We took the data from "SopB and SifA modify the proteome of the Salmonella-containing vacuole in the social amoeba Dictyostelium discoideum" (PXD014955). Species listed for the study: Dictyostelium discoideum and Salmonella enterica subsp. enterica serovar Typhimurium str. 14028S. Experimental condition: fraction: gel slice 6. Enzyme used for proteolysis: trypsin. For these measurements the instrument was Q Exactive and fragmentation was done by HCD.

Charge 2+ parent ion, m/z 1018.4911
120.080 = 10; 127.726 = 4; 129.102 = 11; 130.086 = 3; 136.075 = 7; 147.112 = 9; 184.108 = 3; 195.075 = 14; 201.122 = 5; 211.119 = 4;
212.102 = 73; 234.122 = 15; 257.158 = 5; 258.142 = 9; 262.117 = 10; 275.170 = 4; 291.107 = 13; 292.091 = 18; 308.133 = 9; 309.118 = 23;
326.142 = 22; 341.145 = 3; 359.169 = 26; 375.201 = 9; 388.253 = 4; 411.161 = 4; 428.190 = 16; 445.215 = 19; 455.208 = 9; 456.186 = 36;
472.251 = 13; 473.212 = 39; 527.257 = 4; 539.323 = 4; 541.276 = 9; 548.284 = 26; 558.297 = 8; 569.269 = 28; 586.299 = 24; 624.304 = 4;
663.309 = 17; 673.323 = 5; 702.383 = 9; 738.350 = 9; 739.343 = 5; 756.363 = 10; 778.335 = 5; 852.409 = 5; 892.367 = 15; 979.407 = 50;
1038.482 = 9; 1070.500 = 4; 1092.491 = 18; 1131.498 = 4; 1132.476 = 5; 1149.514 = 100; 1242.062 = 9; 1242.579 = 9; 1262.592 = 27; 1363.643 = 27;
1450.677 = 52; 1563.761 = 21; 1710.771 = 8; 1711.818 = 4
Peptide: NPNFLSTIGLSNDDC(cam)LQK
Probability correct: 99%
Monoisotopic mass: 2034.9681 Da
Error: -0.2 ppm
Matched intensity: 81%
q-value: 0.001
Taxon: Dictyostelium discoideum
Order taken from the database: N1-P2, S11-N12
Matched peaks: 120.080 is F immonium; 129.102 is y1-18; 130.086 is y1-17; 147.112 is y1; 184.108 is a2; 195.075 is b2-17; 201.122 is internal LS; 212.102 is b2; 234.122 is internal NF-28; 257.158 is y2-18; 258.142 is y2-17; 262.117 is internal NF; 275.170 is y2; 308.133 is b3-18; 309.118 is b3-17; 326.142 is b3; 359.169 is internal PNF; 375.201 is internal NFL; 388.253 is y3; 445.215 is a4; 456.186 is b4-17; 472.251 is internal PNFL; 473.212 is b4; 548.284 is y4; 558.297 is a5; 569.269 is b5-17; 586.299 is b5; 663.309 is y5; 673.323 is b6; 756.363 is b7-18; 778.335 is y6; 979.407 is y8; 1092.491 is y9; 1131.498 is y10-18; 1149.514 is y10; 1262.592 is y11; 1363.643 is y12; 1450.677 is y13; 1563.761 is y14